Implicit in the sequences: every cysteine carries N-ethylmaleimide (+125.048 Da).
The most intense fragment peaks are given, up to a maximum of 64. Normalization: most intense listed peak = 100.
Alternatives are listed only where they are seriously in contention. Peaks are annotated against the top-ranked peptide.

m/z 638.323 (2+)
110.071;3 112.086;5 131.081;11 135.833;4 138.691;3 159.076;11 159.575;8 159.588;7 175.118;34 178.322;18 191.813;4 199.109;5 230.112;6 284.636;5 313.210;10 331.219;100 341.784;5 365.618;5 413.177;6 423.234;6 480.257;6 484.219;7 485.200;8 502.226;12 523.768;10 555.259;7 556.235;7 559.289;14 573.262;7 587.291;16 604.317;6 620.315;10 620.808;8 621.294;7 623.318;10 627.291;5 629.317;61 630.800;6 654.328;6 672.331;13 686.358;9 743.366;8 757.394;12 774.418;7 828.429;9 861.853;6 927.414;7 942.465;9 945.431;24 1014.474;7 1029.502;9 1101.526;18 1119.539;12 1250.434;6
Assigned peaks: 175.118: y1 +R | 331.219: y2 +R | 604.317: y5 +ASD | 774.418: y7 +AV | 423.234: y8^2 +A | 480.257: y9^2 +N | 523.768: y10^2 +S | 559.289: y11^2 +A | 159.076: b2 +SA | 230.112: b3 +A | 502.226: b6 +SNA | 573.262: b7 +A | 672.331: b8 +V | 743.366: b9 +A | 945.431: b11 +SD | 1101.526: b12 +R | 313.210: y2-H2O | 587.291: y5-NH3 | 686.358: y6-NH3 | 757.394: y7-NH3 | 828.429: y8-NH3 | 942.465: y9-NH3 | 1029.502: y10-NH3 | 413.177: b5-H2O | 484.219: b6-H2O | 485.200: b6-NH3 | 555.259: b7-H2O | 556.235: b7-NH3 | 654.328: b8-H2O | 927.414: b11-H2O | 131.081: a2 | 629.317: precursor-H2O^2 | 112.086: immonium R-NH3
Ranked matches:
  SAASNAAVASDRR - secure, 99%
Elemental formula: C49H86N20O20
Share of listed intensity explained: 77%
Backbone bonds with an ion: 10 of 12
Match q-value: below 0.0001
Protein: 2-isopropylmalate synthase (FGENESH: predicted gene_7.356, A0A0K3CHY4)
Species: Rhodotorula toruloides
Neutral mass: 1274.631 Da
Order taken from the database: S1-A2, S10-D11

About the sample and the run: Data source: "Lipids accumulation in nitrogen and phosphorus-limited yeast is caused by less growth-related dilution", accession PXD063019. Species in the dataset: Yarrowia lipolytica and Rhodotorula toruloides. Cryomilled cells lysed in SDS, reduced, NEM-alkylated, methanol-chloroform precipitated, UPS2 spiked, LysC/trypsin digested, medium-pH reverse-phase fractionated into 24 fractions; label-free DDA on nLC-1200 with Orbitrap Fusion Lumos, 90-min gradient. Conditions of this sample: strain: IFO0880; material: cells; method: label-free data-dependent acquisition, Orbitrap Fusion Lumos. The peptides come from proteins digested with trypsin. Fragmented by HCD.